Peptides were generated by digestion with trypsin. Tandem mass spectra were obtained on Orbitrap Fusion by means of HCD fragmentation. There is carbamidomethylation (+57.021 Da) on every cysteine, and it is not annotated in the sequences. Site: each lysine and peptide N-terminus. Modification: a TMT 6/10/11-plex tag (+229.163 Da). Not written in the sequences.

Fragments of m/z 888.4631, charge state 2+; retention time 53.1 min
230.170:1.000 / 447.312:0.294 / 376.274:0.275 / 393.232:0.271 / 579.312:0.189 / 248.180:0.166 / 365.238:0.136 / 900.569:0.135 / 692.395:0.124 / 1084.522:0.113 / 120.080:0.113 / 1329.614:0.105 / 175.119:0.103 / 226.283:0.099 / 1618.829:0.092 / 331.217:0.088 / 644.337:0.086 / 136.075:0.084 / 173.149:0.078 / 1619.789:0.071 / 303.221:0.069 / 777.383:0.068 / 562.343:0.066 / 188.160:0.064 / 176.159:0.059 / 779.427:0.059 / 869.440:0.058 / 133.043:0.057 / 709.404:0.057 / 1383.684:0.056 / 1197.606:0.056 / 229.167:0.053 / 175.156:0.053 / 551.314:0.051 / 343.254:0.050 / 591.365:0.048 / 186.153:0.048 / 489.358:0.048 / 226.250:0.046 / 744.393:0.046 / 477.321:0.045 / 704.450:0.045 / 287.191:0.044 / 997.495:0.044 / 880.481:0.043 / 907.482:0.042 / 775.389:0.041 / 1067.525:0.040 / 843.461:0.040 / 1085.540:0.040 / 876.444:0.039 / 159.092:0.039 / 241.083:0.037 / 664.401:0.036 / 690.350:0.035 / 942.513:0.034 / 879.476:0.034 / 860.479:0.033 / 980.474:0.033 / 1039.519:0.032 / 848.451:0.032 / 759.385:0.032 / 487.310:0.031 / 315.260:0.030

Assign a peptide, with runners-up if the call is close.
YWLSQCFDAK
Certainty: confident, 99%

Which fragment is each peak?
376.274 is y1, 447.312 is y2, 562.343 is y3, 709.404 is y4, 869.440 is y5, 997.495 is y6, 1084.522 is y7, 1197.606 is y8, 1383.684 is y9, 393.232 is b1, 579.312 is b2, 692.395 is b3, 779.427 is b4, 907.482 is b5, 1067.525 is b6, 1329.614 is b8, 980.474 is y6-NH3, 365.238 is a1, 551.314 is a2, 664.401 is a3, 1039.519 is a6, 120.080 is imm. F, 133.043 is imm. C(cam), 136.075 is imm. Y, 159.092 is imm. W, 230.170 is tag ion

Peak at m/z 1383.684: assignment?
m/z 1383.684 is due to y9, that is, the last 9 residues (WLSQCFDAK), charge 1+.

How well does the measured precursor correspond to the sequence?
A theoretical m/z of 888.4632 puts the error at -0.1 ppm.

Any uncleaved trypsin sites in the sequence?
None present.